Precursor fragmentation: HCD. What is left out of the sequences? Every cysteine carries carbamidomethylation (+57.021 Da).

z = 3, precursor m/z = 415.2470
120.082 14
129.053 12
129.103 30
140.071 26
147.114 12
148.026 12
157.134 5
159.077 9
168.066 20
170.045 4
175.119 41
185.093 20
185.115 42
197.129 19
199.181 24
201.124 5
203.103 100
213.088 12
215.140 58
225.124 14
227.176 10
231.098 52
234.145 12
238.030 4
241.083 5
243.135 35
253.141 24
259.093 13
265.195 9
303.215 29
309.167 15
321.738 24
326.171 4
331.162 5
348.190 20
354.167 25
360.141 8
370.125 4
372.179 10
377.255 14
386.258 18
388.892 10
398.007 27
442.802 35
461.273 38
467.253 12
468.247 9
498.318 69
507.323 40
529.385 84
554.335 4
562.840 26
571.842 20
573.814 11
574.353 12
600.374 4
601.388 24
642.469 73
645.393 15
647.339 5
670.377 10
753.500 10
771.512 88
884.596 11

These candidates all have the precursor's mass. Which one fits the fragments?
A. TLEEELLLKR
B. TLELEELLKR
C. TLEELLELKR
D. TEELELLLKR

TEELELLLKR, option D.

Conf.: 99%
Ion assignments:
- y(1)+, 175.119
- y(2)+, 303.215
- y(4)+, 529.385
- y(4)++, 265.195
- y(5)+, 642.469
- y(5)++, 321.738
- y(6)+, 771.512
- y(6)++, 386.258
- y(7)+, 884.596
- y(7)++, 442.802
- y(8)++, 507.323
- y(9)++, 571.842
- b(2)+, 231.098
- b(3)+, 360.141
- y(6)-H2O+, 753.500
- y(6)-H2O++, 377.255
- y(8)-H2O++, 498.318
- y(9)-H2O++, 562.840
- b(2)-H2O+, 213.088
- a(2)+, 203.103
- int LL-CO, 199.181
- int EL-CO, 215.140
- int EL-H2O, 225.124
- int LL, 227.176
- int EE-H2O, 241.083
- int EL, 243.135
- int EE, 259.093
- int EEL-H2O, 354.167
- int EEL, 372.179